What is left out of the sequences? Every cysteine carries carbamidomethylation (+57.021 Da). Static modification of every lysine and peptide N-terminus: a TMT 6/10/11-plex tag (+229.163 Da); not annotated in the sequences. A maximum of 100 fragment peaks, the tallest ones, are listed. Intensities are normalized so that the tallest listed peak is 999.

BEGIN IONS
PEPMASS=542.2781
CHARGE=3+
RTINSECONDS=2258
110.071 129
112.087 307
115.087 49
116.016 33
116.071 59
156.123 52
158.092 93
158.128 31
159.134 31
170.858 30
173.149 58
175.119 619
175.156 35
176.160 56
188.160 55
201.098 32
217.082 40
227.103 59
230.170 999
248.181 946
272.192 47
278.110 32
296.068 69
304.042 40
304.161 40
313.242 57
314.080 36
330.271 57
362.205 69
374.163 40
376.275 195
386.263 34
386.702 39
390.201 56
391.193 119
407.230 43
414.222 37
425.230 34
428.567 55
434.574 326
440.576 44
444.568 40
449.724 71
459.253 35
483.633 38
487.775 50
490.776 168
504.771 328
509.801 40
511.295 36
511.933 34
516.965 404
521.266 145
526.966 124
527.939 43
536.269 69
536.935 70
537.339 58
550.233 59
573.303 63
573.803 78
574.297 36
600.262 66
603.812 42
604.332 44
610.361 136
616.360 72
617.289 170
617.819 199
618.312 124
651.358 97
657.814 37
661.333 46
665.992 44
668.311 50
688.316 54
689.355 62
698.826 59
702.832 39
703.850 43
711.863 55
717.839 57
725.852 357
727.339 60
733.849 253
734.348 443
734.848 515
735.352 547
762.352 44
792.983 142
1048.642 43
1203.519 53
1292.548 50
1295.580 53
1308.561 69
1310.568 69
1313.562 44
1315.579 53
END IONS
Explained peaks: y1 at 175.119, y2 at 304.161, y3 at 391.193, y5 at 617.289, y6(2+) at 487.775, y8(2+) at 618.312, b1 at 390.201, b2 at 550.233, b4(2+) at 504.771, b6(2+) at 617.819, b7(2+) at 661.333, b8(2+) at 725.852, y1-NH3 at 158.092, y3-NH3 at 374.163, y5-NH3 at 600.262, a1 at 362.205, precursor-H2O(3+) at 536.269, immonium R-NH3 at 112.087, tag ion at 230.170
Possible identities:
* CCTKPESER (99%)
Modified residues: only the fixed ones; Elemental formula: C60[13C]8H115N17[15N]2O22S2; Calculated monoisotopic mass: 1623.8115 Da; Explained intensity: 33%; Backbone bonds with an ion: 7 of 8; From protein: Albumin (ALB, P02769); Species: Bos taurus; Precursor neutral mass: 1623.812 Da; Residues the ladder does not order: P5-E6

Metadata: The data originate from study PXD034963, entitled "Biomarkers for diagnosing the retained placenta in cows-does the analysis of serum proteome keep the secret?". The sample analysed here came from Bos taurus. The study asked whether the serum proteome of dairy cows reveals biomarkers of retained placenta. Serum collected 12-24 h after calving from 9 cows with retained placenta and 6 with physiologic puerperium was compared by TMT-labelled LC-MS/MS, with each run holding five samples plus a pooled internal standard. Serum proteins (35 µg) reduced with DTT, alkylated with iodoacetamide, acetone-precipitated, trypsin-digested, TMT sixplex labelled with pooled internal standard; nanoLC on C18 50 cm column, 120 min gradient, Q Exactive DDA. Sample conditions: material: serum; time: 12-24 h after calving; mixed groups: retained placenta and physiologic puerperium samples plus pooled internal standard. Cleaved with trypsin. Mass spectrometer: Q Exactive.